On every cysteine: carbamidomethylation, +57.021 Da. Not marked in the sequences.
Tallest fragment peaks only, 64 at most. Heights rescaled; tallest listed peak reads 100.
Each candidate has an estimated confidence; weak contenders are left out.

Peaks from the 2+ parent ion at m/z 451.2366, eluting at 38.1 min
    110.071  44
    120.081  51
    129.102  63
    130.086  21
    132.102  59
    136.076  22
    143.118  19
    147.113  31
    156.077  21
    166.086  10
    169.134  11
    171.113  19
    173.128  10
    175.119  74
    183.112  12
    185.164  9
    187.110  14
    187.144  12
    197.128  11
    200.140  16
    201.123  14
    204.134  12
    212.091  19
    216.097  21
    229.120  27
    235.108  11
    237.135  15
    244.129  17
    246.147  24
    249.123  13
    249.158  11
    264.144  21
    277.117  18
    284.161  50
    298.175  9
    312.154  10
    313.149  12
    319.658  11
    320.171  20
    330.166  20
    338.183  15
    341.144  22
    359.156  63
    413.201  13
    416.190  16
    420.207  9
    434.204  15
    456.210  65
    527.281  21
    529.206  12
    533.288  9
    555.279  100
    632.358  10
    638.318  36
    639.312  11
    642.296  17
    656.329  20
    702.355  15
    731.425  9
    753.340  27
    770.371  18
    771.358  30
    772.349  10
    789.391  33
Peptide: KDDPVTNL (99%)
Modified residues: none
Calculated monoisotopic mass: 900.4553 Da
Error: +3.8 ppm
Explained intensity: 38%
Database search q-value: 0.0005
From protein: Alpha-actinin-4 isoform X2 (actn4, A0A8M9QL95)
Location: 207-214
Protein's organism: Danio rerio
Measured neutral mass: 900.459 Da
Specificity: one end was not made by the enzyme
Stretches of unproven order: K1-D2
Labelled peaks: b5 at 555.279, b4 at 456.210, b3 at 359.156, y1 at 132.102, b6-H2O at 638.318, b7-NH3 at 753.340, y2-NH3 at 229.120, y2 at 246.147, b3-H2O at 341.144, a5 at 527.281, y3-NH3 at 330.166, b6 at 656.329, b7 at 770.371, b2 at 244.129, int. DPVT at 413.201, b6-H2O(2+) at 319.658, int. DPV at 312.154, int. PVT at 298.175

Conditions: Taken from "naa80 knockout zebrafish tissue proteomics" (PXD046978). The sample under study is from Danio rerio. Recorded for this sample: material: gut; genotype: wild type. The peptides result from digestion with trypsin. Instrument: Orbitrap Exploris 480 (fragmentation by HCD).